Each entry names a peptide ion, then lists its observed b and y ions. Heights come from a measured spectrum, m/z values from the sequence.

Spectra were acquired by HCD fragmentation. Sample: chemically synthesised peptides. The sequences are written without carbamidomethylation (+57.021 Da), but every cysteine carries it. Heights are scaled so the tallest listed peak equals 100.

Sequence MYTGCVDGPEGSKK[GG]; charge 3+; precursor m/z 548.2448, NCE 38
```text
- m/z 131.081 (3) "y1²⁺"
- m/z 238.645 (2) "y3²⁺"
- m/z 261.156 (2) "y1"
- m/z 295.111 (26) "b2"
- m/z 380.203 (39) "y6²⁺"
- m/z 389.251 (40) "y2"
- m/z 396.159 (13) "b3"
- m/z 408.714 (5) "y7²⁺"
- m/z 453.180 (6) "b4"
- m/z 476.283 (38) "y3"
- m/z 533.304 (100) "y4"
- m/z 595.777 (1) "y10²⁺"
- m/z 613.211 (12) "b5"
- m/z 624.288 (1) "y11²⁺"
- m/z 662.347 (42) "y5"
- m/z 674.812 (1) "y12²⁺"
- m/z 759.400 (43) "y6"
- m/z 816.421 (56) "y7"
- m/z 931.448 (39) "y8"
- m/z 1030.516 (12) "y9"
- m/z 1190.547 (2) "y10"
- m/z 1247.568 (3) "y11"
```

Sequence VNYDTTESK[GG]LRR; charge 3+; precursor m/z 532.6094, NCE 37
```text
- m/z 175.119 (25) "y1"
- m/z 214.119 (26) "b2"
- m/z 387.241 (20) "y5²⁺"
- m/z 451.762 (6) "y6²⁺"
- m/z 502.286 (17) "y7²⁺"
- m/z 552.810 (100) "y8²⁺"
- m/z 610.323 (38) "y9²⁺"
- m/z 691.855 (85) "y10²⁺"
- m/z 748.876 (68) "y11²⁺"
- m/z 773.474 (3) "y5"
- m/z 902.517 (3) "y6"
```

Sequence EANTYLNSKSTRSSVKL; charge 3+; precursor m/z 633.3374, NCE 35
```text
- m/z 132.102 (40) "y1"
- m/z 201.087 (45) "b2"
- m/z 260.197 (80) "y2"
- m/z 315.130 (17) "b3"
- m/z 359.265 (5) "y3"
- m/z 416.178 (12) "b4"
- m/z 439.259 (2) "y8²⁺"
- m/z 503.306 (8) "y9²⁺"
- m/z 533.329 (5) "y5"
- m/z 546.822 (28) "y10²⁺"
- m/z 603.844 (81) "y11²⁺"
- m/z 660.386 (100) "y12²⁺"
- m/z 689.430 (4) "y6"
- m/z 741.917 (89) "y13²⁺"
- m/z 790.478 (16) "y7"
- m/z 792.441 (54) "y14²⁺"
- m/z 849.463 (47) "y15²⁺"
- m/z 877.510 (64) "y8"
- m/z 883.955 (13) "b16²⁺"
- m/z 884.981 (17) "y16²⁺"
- m/z 1005.605 (20) "y9"
- m/z 1092.637 (31) "y10"
- m/z 1206.680 (35) "y11"
- m/z 1319.764 (14) "y12"
```

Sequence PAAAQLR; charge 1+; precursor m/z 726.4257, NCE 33
```text
- m/z 169.097 (20) "b2"
- m/z 175.119 (100) "y1"
- m/z 240.134 (66) "b3"
- m/z 288.203 (12) "y2"
- m/z 311.171 (57) "b4"
- m/z 416.262 (8) "y3"
- m/z 439.230 (81) "b5"
- m/z 487.299 (11) "y4"
- m/z 552.314 (48) "b6"
- m/z 558.336 (8) "y5"
- m/z 629.373 (7) "y6"
```

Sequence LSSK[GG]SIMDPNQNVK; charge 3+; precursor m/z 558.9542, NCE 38
```text
- m/z 147.113 (24) "y1"
- m/z 201.123 (19) "b2"
- m/z 246.181 (5) "y2"
- m/z 350.193 (24) "y6²⁺"
- m/z 360.224 (12) "y3"
- m/z 488.283 (12) "y4"
- m/z 530.293 (7) "b4"
- m/z 602.326 (31) "y5"
- m/z 617.325 (10) "b5"
- m/z 699.378 (100) "y6"
- m/z 730.409 (6) "b6"
- m/z 814.405 (23) "y7"
- m/z 945.446 (11) "y8"
- m/z 1058.530 (4) "y9"
- m/z 1145.562 (10) "y10"
```

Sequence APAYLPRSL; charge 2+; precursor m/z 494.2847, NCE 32
```text
- m/z 169.097 (95) "b2"
- m/z 240.134 (24) "b3"
- m/z 403.198 (7) "b4"
- m/z 458.766 (54) "y8²⁺"
- m/z 472.288 (97) "y4"
- m/z 516.282 (2) "b5"
- m/z 585.372 (51) "y5"
- m/z 748.435 (85) "y6"
- m/z 819.472 (100) "y7"
- m/z 916.525 (9) "y8"
```

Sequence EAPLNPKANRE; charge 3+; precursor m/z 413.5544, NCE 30
```text
- m/z 201.087 (5) "b2"
- m/z 309.172 (8) "y5²⁺"
- m/z 357.698 (63) "y6²⁺"
- m/z 414.720 (53) "y7²⁺"
- m/z 418.204 (8) "y3"
- m/z 471.262 (51) "y8²⁺"
- m/z 489.242 (51) "y4"
- m/z 519.788 (100) "y9²⁺"
- m/z 555.307 (5) "y10²⁺"
- m/z 617.337 (10) "y5"
- m/z 714.389 (59) "y6"
- m/z 828.432 (19) "y7"
- m/z 941.516 (4) "y8"
```